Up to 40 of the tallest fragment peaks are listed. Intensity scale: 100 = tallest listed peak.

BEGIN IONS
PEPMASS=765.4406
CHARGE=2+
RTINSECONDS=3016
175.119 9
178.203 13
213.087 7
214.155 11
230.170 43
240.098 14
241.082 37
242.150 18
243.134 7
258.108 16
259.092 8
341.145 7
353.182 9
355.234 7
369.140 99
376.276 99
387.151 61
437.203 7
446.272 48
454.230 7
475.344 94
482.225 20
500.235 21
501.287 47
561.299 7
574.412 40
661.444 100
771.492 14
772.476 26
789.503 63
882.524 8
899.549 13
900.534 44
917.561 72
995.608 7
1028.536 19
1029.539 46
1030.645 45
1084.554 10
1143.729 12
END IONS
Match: EEQLLQQSVVK(tmt), probability 0.99
Mods: a TMT 6/10/11-plex tag on K11; Molecular formula: C64[13C]4H117N16[15N]O22; Calculated mass: 1528.8664 Da; Error: +0.2 ppm; Explained intensity: 79%; Cleavages seen: 9 of 10; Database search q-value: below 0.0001; Source protein: Phosducin-like protein 3 (Pdcl3, Q8BVF2); Residues: 37-47; Order not fixed by the main ion series: none
Identified fragments: 376.28: y1, 475.34: y2, 574.41: y3, 661.44: y4, 789.50: y5, 917.56: y6, 1030.65: y7, 1143.73: y8, 259.09: b2, 387.15: b3, 500.24: b4, 771.49: y5-H2O, 772.48: y5-NH3, 899.55: y6-H2O, 900.53: y6-NH3, 241.08: b2-H2O, 369.14: b3-H2O, 482.23: b4-H2O, 214.16: QL-CO internal, 240.10: EQ-H2O internal, 242.15: QL internal, 258.11: EQ internal, 355.23: QLL internal, 230.17: cleaved tag

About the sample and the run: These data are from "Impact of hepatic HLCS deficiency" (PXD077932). The sample analysed here came from Mus musculus. Experimental condition: run type: fraction series; material: liver; genotype: Hlcs floxed; time: 24 h fasted; tmt mix: eGFP-injected control and iCre-injected Hlcs liver knockout; fraction: 23. The protease used was trypsin. Tandem mass spectra were obtained on Orbitrap Fusion Lumos by means of HCD fragmentation.